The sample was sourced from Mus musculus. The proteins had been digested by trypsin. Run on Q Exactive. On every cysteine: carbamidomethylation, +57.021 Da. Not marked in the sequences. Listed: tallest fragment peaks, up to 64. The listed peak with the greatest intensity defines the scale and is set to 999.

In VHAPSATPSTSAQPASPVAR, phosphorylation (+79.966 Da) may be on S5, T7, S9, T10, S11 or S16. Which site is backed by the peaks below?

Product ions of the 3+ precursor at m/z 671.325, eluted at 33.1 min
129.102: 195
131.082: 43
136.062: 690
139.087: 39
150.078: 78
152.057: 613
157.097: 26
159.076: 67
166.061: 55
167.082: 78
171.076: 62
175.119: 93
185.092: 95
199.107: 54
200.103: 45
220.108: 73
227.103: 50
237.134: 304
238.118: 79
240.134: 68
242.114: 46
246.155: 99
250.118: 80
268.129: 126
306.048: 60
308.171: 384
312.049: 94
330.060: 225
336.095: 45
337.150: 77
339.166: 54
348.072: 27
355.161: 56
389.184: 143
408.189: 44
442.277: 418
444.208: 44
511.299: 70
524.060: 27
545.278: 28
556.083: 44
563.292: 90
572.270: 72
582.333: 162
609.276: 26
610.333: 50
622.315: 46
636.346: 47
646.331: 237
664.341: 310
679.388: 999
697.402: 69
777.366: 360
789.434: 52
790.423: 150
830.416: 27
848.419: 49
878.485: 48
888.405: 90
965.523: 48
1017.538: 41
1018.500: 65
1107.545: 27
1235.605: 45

Supporting ion data: y7^2 at 389.184, y7 at 777.366 and b13 at 1235.605. Fit: S16, not S11. The evidence from y7^2 at 389.184, y7 at 777.366 and b13 at 1235.605 fits S16 and not T10. Checked against y7^2 at 389.184, y7 at 777.366 and b9 at 848.419: S16 fits, no fit for S9. S16 bears the modification, and the peptide is VHAPSATPSTSAQPAS[Phospho]PVAR.

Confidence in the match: very high, 99%
What each peak is:
mz,ion
131.082,int SA-28
157.097,int PS-28
159.076,int SA
167.082,int PS-18
175.119,y1
185.092,int PS
199.107,int TP
200.103,int AQ
237.134,b2
246.155,y2
308.171,b3
336.095,int PAS[Phospho]
389.184,y7^2
442.277,y4
444.208,y8-18^2
511.299,y5-98
545.278,b6-18
563.292,b6
572.270,int PSTSAQ
582.333,y6-98
609.276,y5
636.346,a7
646.331,b7-18
664.341,b7
679.388,y7-98
777.366,y7
830.416,b9-18
848.419,b9
878.485,y9-98
965.523,y10-98
1018.500,b11-18
1107.545,b12
1235.605,b13